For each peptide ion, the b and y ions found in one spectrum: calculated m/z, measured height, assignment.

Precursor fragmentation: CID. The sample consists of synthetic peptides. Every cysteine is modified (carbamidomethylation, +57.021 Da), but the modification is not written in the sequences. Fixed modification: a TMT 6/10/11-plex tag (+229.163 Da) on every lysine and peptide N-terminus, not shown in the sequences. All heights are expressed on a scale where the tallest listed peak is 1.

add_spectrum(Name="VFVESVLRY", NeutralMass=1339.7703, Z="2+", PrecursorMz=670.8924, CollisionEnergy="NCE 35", peaks=[(329.239,0.310,"b1"),(338.182,0.030,"y2"),(451.266,0.030,"y3"),(476.307,0.200,"b2"),(506.777,0.030,"y8 2+"),(550.335,0.040,"y4"),(575.375,0.230,"b3"),(580.355,1.000,"b8 2+"),(637.367,0.520,"y5"),(704.418,0.500,"b4"),(766.409,0.140,"y6"),(791.450,0.210,"b5"),(865.478,0.200,"y7"),(890.518,0.270,"b6"),(1003.603,0.220,"b7"),(1012.546,0.780,"y8")])

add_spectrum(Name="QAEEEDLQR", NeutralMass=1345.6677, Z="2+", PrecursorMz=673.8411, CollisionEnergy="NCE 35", peaks=[(303.178,0.020,"y2"),(330.669,0.060,"y5 2+"),(358.229,0.140,"b1"),(416.262,0.690,"y3"),(429.266,0.080,"b2"),(531.289,0.170,"y4"),(558.308,0.200,"b3"),(687.351,0.160,"b4"),(789.374,0.140,"y6"),(816.394,0.190,"b5"),(918.416,0.070,"y7"),(931.421,1.000,"b6"),(989.453,0.220,"y8"),(1044.505,0.130,"b7"),(1172.563,0.120,"b8")])

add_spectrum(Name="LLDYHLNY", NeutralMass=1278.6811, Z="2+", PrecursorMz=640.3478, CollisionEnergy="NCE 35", peaks=[(296.124,0.040,"y2"),(343.254,0.050,"b1"),(409.208,0.040,"y3"),(436.247,0.420,"b5 2+"),(456.338,0.020,"b2"),(469.224,0.010,"y7 2+"),(492.789,0.610,"b6 2+"),(546.267,0.040,"y4"),(549.811,1.000,"b7 2+"),(571.365,0.610,"b3"),(709.330,0.250,"y5"),(734.429,0.260,"b4"),(824.357,0.010,"y6"),(871.488,0.260,"b5"),(937.441,0.060,"y7"),(984.572,0.110,"b6")])

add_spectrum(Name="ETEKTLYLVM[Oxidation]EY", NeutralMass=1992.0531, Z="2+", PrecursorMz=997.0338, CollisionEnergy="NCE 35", peaks=[(359.213,0.036,"b1"),(458.159,0.089,"y3"),(460.260,0.018,"b2"),(557.228,0.036,"y4"),(580.850,0.161,"b6 2+"),(589.303,0.071,"b3"),(662.382,0.464,"b7 2+"),(670.312,0.018,"y5"),(718.924,0.804,"b8 2+"),(768.458,1.000,"b9 2+"),(833.375,0.071,"y6"),(841.976,0.357,"b10 2+"),(906.497,0.571,"b11 2+"),(946.561,0.071,"b4"),(1047.609,0.071,"b5"),(1160.693,0.214,"b6"),(1323.756,0.268,"b7"),(1404.765,0.036,"y9"),(1436.840,0.196,"b8"),(1535.909,0.232,"b9"),(1634.855,0.018,"y11")])

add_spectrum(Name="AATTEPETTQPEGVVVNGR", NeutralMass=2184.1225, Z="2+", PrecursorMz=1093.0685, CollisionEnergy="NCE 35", peaks=[(346.183,0.020,"y3"),(372.244,0.090,"b2"),(445.252,0.060,"y4"),(473.292,0.110,"b3"),(544.320,0.070,"y5"),(574.340,0.140,"b4"),(643.389,0.020,"y6"),(700.410,0.250,"y7"),(703.382,0.680,"b5"),(800.435,0.020,"b6"),(829.453,0.020,"y8"),(926.505,0.520,"y9"),(929.478,0.160,"b7"),(1030.525,0.070,"b8"),(1054.564,0.090,"y10"),(1131.573,0.060,"b9"),(1155.612,0.100,"y11"),(1256.659,0.190,"y12"),(1259.632,0.270,"b10"),(1385.702,0.030,"y13"),(1482.755,1.000,"y14"),(1485.727,0.100,"b12"),(1542.749,0.010,"b13"),(1611.797,0.090,"y15"),(1641.817,0.060,"b14"),(1712.845,0.100,"y16"),(1740.885,0.030,"b15"),(1813.893,0.080,"y17"),(1839.954,0.020,"b16"),(1884.930,0.070,"y18")])

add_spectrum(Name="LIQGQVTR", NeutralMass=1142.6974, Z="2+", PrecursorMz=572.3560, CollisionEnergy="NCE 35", peaks=[(175.119,0.190,"y1"),(276.167,0.050,"y2"),(343.254,0.630,"b1"),(344.690,0.080,"y6 2+"),(375.235,0.040,"y3"),(401.233,0.010,"y7 2+"),(456.338,0.590,"b2"),(503.294,0.040,"y4"),(560.315,0.320,"y5"),(584.397,0.410,"b3"),(641.418,0.140,"b4"),(688.374,0.390,"y6"),(769.477,0.680,"b5"),(801.458,1.000,"y7"),(868.545,0.470,"b6"),(969.593,0.460,"b7")])

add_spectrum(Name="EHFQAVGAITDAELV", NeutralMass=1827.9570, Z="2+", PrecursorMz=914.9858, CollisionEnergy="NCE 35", peaks=[(496.272,0.020,"b2"),(499.766,0.090,"b7 2+"),(535.285,0.110,"b8 2+"),(591.827,0.070,"b9 2+"),(642.351,0.050,"b10 2+"),(643.340,0.050,"b3"),(647.325,0.010,"y6"),(699.864,0.200,"b11 2+"),(735.883,0.200,"y14 2+"),(760.409,0.010,"y7"),(771.399,0.090,"b4"),(799.904,1.000,"b13 2+"),(842.436,0.150,"b5"),(856.446,0.500,"b14 2+"),(888.467,0.010,"y9"),(941.504,0.220,"b6"),(998.526,0.040,"b7"),(1069.563,0.110,"b8"),(1182.647,0.160,"b9"),(1283.695,0.020,"b10"),(1398.721,0.020,"b11"),(1469.759,0.010,"b12")])

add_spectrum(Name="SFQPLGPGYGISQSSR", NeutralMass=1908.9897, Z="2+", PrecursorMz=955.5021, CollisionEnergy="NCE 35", peaks=[(317.202,0.070,"b1"),(464.271,0.180,"b2"),(477.242,0.010,"y4"),(564.274,0.230,"y5"),(592.329,0.610,"b3"),(659.841,0.030,"y13 2+"),(677.358,0.020,"y6"),(689.382,0.050,"b4"),(734.379,0.100,"y7"),(802.466,0.240,"b5"),(859.488,0.220,"b6"),(897.442,0.050,"y8"),(1013.562,0.040,"b8"),(1051.517,0.260,"y10"),(1108.538,0.360,"y11"),(1176.625,0.070,"b9"),(1221.622,0.050,"y12"),(1233.646,0.040,"b10"),(1318.675,1.000,"y13"),(1346.731,0.090,"b11"),(1433.763,0.020,"b12"),(1446.734,0.080,"y14"),(1561.821,0.010,"b13"),(1593.802,0.080,"y15"),(1735.885,0.030,"b15")])

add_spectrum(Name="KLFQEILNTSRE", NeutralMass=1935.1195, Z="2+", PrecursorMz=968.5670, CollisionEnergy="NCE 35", peaks=[(391.194,0.021,"y3"),(492.241,0.041,"y4"),(587.428,0.258,"b1"),(606.284,0.557,"y5"),(609.387,0.175,"b6 2+"),(665.929,0.155,"b7 2+"),(700.512,0.124,"b2"),(719.368,0.093,"y6"),(722.950,0.134,"b8 2+"),(773.474,0.113,"b9 2+"),(816.990,0.041,"b10 2+"),(832.452,0.278,"y7"),(847.581,0.103,"b3"),(895.040,1.000,"b11 2+"),(961.495,0.010,"y8"),(975.639,0.124,"b4"),(1089.553,0.113,"y9"),(1104.682,0.309,"b5"),(1217.766,0.155,"b6"),(1236.622,0.155,"y10"),(1330.850,0.144,"b7"),(1349.706,0.227,"y11"),(1444.893,0.072,"b8"),(1545.940,0.021,"b9"),(1632.973,0.031,"b10")])

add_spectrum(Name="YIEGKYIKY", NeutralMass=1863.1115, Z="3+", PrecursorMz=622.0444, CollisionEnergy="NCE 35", peaks=[(393.234,0.597,"b1"),(408.247,0.030,"y4 2+"),(506.318,0.373,"b2"),(525.323,0.463,"b5 2+"),(539.339,0.582,"y2"),(586.876,0.060,"y5 2+"),(606.855,0.478,"b6 2+"),(615.387,0.926,"y6 2+"),(635.360,0.672,"b3"),(652.423,0.284,"y3"),(663.397,0.523,"b7 2+"),(679.908,0.806,"y7 2+"),(692.382,0.045,"b4"),(736.450,1.000,"y8 2+"),(815.486,0.284,"y4"),(1049.640,0.015,"b5"),(1172.744,0.015,"y5"),(1212.703,0.060,"b6"),(1229.766,0.015,"y6"),(1325.787,0.060,"b7")])